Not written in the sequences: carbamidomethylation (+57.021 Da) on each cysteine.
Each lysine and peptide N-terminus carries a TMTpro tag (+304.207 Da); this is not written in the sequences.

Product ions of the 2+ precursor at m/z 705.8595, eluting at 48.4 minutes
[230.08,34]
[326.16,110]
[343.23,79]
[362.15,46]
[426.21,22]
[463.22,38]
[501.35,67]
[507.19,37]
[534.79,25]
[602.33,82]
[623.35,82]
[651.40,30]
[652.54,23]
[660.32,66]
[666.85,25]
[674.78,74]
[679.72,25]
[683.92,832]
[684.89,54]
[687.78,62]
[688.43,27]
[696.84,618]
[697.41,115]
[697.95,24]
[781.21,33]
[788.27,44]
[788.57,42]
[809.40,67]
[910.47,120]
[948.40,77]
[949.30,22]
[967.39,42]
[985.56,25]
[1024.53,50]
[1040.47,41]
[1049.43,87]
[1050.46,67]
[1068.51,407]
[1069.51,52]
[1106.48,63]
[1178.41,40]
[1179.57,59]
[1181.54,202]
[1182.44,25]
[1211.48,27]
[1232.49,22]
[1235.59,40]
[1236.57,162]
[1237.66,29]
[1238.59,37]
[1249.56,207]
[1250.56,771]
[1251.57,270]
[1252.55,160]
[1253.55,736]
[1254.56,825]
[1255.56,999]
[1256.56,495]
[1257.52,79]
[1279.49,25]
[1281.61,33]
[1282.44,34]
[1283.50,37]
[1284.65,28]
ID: GTCWTGTPAR (confidence 99%)
PTMs: only the fixed ones
Calculated monoisotopic mass: 1409.7046 Da
Mass error: -0.1 ppm
Intensity explained: 24%
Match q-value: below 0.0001
Taxon: Streptomyces formicae
Precursor neutral mass: 1409.704 Da
Peak identities:
m/z 326.16: y3-NH3
m/z 343.23: y3
m/z 362.15: b1
m/z 426.21: y4-H2O
m/z 463.22: b2
m/z 501.35: y5
m/z 602.33: y6
m/z 623.35: b3
m/z 696.84: prec-H2O 2+
m/z 809.40: b4
m/z 910.47: b5
m/z 948.40: y8
m/z 949.30: y8 isotope
m/z 967.39: b6
m/z 1049.43: y9
m/z 1068.51: b7
m/z 1069.51: b7 isotope
m/z 1236.57: b9
m/z 1237.66: b9 isotope

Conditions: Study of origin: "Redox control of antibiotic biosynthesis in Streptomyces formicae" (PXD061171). The sample was obtained from Streptomyces formicae. Experimental condition: material: whole-cell biomass; medium: SFM agar; time: 5 days growth. The digestion used trypsin. Fragmentation: CID; instrument: Orbitrap Eclipse. The fragment scans are low resolution (about ±0.5 m/z).